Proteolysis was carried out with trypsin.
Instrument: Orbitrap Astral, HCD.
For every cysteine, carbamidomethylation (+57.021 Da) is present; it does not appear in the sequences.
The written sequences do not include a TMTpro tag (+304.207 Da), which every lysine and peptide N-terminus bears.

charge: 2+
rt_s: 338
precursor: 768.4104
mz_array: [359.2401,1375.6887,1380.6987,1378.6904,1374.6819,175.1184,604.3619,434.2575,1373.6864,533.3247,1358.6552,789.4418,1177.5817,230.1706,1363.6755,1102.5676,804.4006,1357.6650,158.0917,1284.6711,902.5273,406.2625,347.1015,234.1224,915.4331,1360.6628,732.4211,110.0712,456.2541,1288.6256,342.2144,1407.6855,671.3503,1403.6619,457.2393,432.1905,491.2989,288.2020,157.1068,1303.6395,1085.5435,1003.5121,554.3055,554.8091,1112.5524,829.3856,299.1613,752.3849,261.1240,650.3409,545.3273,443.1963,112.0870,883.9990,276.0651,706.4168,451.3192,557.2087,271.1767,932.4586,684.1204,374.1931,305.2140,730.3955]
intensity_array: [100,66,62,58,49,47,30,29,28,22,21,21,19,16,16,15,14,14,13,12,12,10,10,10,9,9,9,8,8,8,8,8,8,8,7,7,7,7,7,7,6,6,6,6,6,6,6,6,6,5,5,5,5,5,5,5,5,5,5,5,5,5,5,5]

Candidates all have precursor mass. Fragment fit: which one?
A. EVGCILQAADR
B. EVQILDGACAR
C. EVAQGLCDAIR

C fits best.

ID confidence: 99%
Identified fragments:
* 112.09 = imm R-NH3
* 157.11 = y1-H2O
* 158.09 = y1-NH3
* 175.12 = y1
* 271.18 = y2-NH3
* 276.07 = int CD
* 288.20 = y2
* 305.21 = cleaved tag
* 342.21 = y3-NH3
* 347.10 = int CDA
* 359.24 = y3
* 374.19 = y6^2+
* 406.26 = a1
* 434.26 = b1
* 456.25 = y4-H2O
* 457.24 = y4-NH3
* 533.32 = b2
* 604.36 = b3
* 732.42 = b4
* 789.44 = b5
* 804.40 = y7
* 902.53 = b6
* 915.43 = y8-NH3
* 932.46 = y8
* 1085.54 = y10-NH3
* 1102.57 = y10
* 1177.58 = b8